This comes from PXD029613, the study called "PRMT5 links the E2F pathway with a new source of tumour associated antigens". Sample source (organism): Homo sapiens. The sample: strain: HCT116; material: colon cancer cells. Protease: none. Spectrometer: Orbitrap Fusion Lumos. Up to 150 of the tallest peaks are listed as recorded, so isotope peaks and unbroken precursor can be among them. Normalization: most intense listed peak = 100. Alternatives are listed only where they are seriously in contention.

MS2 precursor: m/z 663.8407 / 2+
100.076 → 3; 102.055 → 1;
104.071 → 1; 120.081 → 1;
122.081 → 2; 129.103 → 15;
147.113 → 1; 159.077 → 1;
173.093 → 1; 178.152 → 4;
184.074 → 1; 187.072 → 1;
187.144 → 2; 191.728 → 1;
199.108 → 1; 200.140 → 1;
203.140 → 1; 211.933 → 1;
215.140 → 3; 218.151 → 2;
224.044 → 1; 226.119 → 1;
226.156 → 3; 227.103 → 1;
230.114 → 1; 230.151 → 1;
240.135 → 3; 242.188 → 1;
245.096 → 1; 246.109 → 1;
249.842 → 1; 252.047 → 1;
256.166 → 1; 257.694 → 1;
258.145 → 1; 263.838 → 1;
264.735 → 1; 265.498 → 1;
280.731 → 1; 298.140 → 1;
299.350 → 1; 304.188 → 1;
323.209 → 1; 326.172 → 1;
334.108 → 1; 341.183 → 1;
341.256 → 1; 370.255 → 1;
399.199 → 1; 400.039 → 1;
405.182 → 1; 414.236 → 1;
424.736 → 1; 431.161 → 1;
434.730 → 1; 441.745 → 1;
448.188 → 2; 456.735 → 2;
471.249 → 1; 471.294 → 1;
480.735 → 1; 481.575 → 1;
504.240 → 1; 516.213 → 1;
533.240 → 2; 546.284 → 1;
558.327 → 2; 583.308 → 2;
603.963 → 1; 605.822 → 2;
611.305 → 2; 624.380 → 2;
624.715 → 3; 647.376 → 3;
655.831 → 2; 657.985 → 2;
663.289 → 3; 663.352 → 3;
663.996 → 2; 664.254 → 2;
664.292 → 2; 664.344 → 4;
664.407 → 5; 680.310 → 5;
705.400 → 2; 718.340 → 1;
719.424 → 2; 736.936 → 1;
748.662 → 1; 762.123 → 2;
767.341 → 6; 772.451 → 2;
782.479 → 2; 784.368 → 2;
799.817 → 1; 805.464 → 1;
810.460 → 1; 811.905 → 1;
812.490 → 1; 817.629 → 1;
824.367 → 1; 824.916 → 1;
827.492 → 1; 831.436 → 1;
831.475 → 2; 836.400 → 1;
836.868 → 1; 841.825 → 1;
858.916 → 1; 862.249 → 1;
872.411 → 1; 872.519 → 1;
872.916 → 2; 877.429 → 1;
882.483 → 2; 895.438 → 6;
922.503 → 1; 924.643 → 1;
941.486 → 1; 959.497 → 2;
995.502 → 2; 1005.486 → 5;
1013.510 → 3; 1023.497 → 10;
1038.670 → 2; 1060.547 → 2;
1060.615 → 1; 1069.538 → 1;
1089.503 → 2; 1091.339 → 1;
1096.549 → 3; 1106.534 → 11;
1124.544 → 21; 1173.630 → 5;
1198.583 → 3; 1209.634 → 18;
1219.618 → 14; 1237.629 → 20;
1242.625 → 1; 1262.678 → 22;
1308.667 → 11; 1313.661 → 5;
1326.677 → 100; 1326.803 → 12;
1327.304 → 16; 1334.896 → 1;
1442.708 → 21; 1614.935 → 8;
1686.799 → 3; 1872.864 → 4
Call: KEM(ox)QFSKQTIA
Assignment confidence: 0.99
Next best: none
Formula: C57H95N15O19S | Calculated monoisotopic mass: 1325.6649 Da | Precursor neutral mass: 1325.667 Da
Peak identities: y2 +IA 203.140, y3 +T 304.188, y6 +SKQ 647.376, y8 +QF 922.503, y9 +M(ox) 1069.538, y10 +E 1198.583, b2 +KE 258.145, b3 +M(ox) 405.182, b4 +Q 533.240, b5 +F 680.310, b6 +S 767.341, b7 +K 895.438, b8 +Q 1023.497, b9 +T 1124.544, b10 +I 1237.629, y4-H2O 414.236, b2-H2O 240.135, b3-CH4SO 341.183, b4-NH3 516.213, b7-CH4SO 831.436, b7-H2O 877.429, b8-CH4SO 959.497, b8-H2O 1005.486, b9-CH4SO 1060.547, b9-H2O 1106.534, b10-CH4SO 1173.630, b10-H2O 1219.618, a2 230.151, a8 995.502, a9 1096.549, a10 1209.634, prec 1326.677, int. KQTI 471.294, Imm-E 102.055, Imm-F 120.081